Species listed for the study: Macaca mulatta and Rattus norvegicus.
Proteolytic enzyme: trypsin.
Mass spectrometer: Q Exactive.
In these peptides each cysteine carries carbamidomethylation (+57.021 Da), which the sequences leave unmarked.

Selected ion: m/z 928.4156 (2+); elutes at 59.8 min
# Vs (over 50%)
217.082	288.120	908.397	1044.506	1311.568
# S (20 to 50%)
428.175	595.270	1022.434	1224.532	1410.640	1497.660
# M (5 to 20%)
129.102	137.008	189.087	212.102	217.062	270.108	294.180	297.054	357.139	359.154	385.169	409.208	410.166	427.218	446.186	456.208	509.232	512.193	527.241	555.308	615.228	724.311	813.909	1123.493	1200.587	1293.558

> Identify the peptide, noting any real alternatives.
  SEAASVSTTNPSQ[Deamidated]GEDFK | 0.98

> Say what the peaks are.
294.180,y2
409.208,y3
595.270,y5
724.311,y6
908.397,y8
1022.434,y9
1123.493,y10
1224.532,y11
1311.568,y12
1410.640,y13
1497.660,y14
217.082,b2
288.120,b3
359.154,b4
446.186,b5
129.102,y1-H2O
1293.558,y12-H2O
270.108,b3-H2O
428.175,b5-H2O
527.241,b6-H2O
189.087,a2
212.102,internal NP
615.228,internal PSQ[Deamidated]GED